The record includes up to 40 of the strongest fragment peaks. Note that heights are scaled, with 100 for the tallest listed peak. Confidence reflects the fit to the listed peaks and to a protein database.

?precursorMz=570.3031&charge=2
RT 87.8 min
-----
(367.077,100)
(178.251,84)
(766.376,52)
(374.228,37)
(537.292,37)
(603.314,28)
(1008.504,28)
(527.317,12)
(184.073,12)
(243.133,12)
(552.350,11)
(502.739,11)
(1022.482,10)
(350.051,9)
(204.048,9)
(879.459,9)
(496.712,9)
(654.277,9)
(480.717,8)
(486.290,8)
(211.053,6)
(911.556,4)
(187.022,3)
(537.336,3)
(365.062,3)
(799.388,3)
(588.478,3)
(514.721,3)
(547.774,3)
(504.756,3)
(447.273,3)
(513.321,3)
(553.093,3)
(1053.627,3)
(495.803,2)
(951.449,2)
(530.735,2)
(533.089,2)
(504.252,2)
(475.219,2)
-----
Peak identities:
m/z 766.376: b6+
m/z 374.228: y3+
m/z 537.292: y4+
m/z 603.314: b5+
m/z 1008.504: b8+
m/z 243.133: y2-H2O+
m/z 879.459: b7+
m/z 799.388: y6+
Ranked matches:
  VLQDFYLEL (99%)
Calculated monoisotopic mass: 1138.5910 Da; Explained intensity: 37%; Backbone bonds with an ion: 5 of 8; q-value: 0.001; Protein: DNA helicase MCM8 (MCM8, Q9UJA3); Residues: 688-696; Protein's organism: Homo sapiens; Order not shown by the fragments: V1-Q3, D4-F5

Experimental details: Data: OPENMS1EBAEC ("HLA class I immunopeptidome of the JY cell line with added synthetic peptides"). The origin of the sample is Homo sapiens. Experimental condition: strain: JY cell line. No enzymatic digestion preceded the measurement of these peptides. Tandem mass spectra were obtained by CID.